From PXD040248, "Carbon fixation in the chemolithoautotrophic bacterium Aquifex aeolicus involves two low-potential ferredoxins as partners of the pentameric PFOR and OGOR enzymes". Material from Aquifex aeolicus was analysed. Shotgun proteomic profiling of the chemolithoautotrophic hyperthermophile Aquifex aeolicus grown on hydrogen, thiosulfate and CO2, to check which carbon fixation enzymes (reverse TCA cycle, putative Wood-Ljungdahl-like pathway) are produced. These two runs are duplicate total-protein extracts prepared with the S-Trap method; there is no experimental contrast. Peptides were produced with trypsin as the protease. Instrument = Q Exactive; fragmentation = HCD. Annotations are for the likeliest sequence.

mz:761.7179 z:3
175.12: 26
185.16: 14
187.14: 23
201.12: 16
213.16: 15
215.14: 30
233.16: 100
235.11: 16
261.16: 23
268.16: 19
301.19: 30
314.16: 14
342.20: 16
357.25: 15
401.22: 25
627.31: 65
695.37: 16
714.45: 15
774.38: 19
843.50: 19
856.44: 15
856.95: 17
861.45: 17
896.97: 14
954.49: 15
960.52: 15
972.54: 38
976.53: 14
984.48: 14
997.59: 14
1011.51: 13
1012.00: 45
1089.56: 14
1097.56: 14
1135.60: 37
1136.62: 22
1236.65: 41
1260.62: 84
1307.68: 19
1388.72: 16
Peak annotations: y1 at 175.12, a2 at 233.16, b2 at 261.16, y5 2+ at 314.16, y3 at 401.22, y5 at 627.31, y6 at 774.38, y15 2+ at 896.97, y16 2+ at 954.49, y17 2+ at 1012.00, y10 at 1260.62, y11 at 1388.72
Sequence: FIDN(deam)SGFIKPELFFPEPER - fairly confident, 95%
Mods: deamidation on N4
Elemental formula: C109H155N23O31
Calculated monoisotopic mass: 2282.1259 Da
Error: +2.6 ppm
Matched intensity: 45%
Cleavages seen: 9 of 18
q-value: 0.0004
Protein match: Uncharacterized lipoprotein aq_1262 (aq_1262, O67301)
Location: 482-500